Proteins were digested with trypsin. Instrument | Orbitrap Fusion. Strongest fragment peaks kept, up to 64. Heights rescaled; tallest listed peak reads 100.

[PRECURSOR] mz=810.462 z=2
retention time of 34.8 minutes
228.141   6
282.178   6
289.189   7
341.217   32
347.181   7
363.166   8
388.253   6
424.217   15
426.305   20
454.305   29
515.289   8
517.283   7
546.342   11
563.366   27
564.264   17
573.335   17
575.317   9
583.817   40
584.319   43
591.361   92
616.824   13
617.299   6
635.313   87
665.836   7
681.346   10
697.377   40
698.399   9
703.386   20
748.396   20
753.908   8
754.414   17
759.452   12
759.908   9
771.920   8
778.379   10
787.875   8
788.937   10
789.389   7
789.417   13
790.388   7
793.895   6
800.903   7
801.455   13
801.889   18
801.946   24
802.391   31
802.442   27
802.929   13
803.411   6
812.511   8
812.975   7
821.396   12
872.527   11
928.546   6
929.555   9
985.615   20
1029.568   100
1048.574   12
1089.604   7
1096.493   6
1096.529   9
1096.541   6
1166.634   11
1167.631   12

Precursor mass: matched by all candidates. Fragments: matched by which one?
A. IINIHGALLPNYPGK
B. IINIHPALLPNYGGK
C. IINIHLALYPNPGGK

Answer: B

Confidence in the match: confident
Interpreted peaks:
1029.568  y10
591.361  b5
635.313  y6
584.319  y11++ isotope
697.377  y13++
583.817  y11++
341.217  b3
454.305  b4
563.366  a5
802.442  prec-NH3++ isotope
801.946  prec-NH3++
985.615  b9
748.396  y7
426.305  a4
424.217  y4
801.455  prec-H2O++
759.452  b7
1167.631  y11 isotope
1166.634  y11
872.527  b8
515.289  y10++
282.178  internal PAL